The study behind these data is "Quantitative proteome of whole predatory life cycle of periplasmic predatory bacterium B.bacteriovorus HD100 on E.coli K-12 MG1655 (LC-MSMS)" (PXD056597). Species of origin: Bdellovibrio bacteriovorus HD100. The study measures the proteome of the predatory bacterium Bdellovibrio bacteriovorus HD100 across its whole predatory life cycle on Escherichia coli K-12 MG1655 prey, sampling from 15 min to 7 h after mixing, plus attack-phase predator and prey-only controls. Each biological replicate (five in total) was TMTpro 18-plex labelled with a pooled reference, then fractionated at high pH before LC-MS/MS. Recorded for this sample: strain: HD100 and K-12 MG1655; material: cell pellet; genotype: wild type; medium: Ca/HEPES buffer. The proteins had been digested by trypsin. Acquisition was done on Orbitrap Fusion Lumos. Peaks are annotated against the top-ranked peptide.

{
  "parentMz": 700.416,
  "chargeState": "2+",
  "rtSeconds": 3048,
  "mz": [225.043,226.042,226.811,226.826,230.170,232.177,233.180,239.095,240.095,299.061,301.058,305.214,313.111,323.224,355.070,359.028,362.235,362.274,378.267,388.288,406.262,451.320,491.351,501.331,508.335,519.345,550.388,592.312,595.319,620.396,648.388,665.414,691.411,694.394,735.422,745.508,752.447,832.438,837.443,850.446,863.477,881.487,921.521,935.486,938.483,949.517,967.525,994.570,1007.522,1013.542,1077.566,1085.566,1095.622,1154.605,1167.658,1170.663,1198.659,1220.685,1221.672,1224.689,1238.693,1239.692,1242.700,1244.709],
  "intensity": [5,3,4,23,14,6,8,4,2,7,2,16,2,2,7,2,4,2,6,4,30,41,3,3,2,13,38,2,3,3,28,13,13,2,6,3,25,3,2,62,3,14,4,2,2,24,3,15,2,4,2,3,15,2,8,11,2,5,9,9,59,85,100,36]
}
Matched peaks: {"y1 +K[TMTpro]": 451.32, "y2 +V": 550.39, "y3 +D": 665.41, "y4 +S": 752.45, "y5 +E": 881.49, "y6 +L": 994.57, "b1 +[TMTpro]-T": 406.26, "b2 +L": 519.35, "b3 +E": 648.39, "b4 +S": 735.42, "b5 +D": 850.45, "b6 +V": 949.52, "y5-H2O": 863.48, "b2-H2O": 501.33, "b5-H2O": 832.44, "a1": 378.27, "a2": 491.35, "a3": 620.40, "a6": 921.52, "precursor-H2O^2": 691.41, "whole tag": 305.21}
Putative peptide: [TMTpro]-TLESDVK[TMTpro], confident
Modified residues: a TMTpro tag on the N-terminus and a TMTpro tag on K7
Formula: C49[13C]14H108N10[15N]4O20
Intensity explained: 44%
Bonds covered: 6 of 6
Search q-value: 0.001
From protein: Chaperone protein HtpG (htpG, P61184)
Location: 511-517
Order taken from the database: none